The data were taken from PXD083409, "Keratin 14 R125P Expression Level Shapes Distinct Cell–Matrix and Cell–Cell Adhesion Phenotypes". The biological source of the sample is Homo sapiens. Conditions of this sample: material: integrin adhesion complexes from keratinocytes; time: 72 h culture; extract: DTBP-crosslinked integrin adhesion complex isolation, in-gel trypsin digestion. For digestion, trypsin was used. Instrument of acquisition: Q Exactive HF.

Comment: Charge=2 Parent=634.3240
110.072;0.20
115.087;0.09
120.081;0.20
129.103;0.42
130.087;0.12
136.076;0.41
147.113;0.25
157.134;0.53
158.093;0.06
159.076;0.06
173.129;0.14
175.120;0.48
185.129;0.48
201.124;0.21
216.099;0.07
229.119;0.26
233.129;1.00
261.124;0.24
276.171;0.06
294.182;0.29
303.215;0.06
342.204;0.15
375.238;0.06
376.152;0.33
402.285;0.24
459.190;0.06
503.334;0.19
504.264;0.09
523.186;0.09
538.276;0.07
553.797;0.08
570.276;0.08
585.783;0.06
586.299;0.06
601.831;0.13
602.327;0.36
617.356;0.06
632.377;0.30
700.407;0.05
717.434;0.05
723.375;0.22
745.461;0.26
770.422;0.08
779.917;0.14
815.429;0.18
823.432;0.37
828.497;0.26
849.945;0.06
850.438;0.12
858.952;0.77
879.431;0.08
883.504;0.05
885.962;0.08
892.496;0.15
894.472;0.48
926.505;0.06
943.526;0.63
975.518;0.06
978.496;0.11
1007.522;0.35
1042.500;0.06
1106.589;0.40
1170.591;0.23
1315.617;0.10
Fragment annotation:
147.113  y1
303.215  y2
503.334  y4
632.377  y5
745.461  y6
892.496  y7
1007.522  y8
504.264  y8^2
1170.591  y9
261.124  b2
376.152  b3
523.186  b4
129.103  y1-18
130.087  y1-17
828.497  y7-64
943.526  y8-64
1106.589  y9-64
459.190  b4-64
233.129  a2
602.327  prec-64^2
136.076  immonium Y
Call: PYDM(+15.99)LESIRK (secure)
PTMs: oxidation on M4 | Calculated mass: 1266.6278 Da | Error: +4.4 ppm | Share of listed intensity explained: 46% | Peptide ends: one end was not made by the enzyme | Order not fixed by the main ion series: S7-I8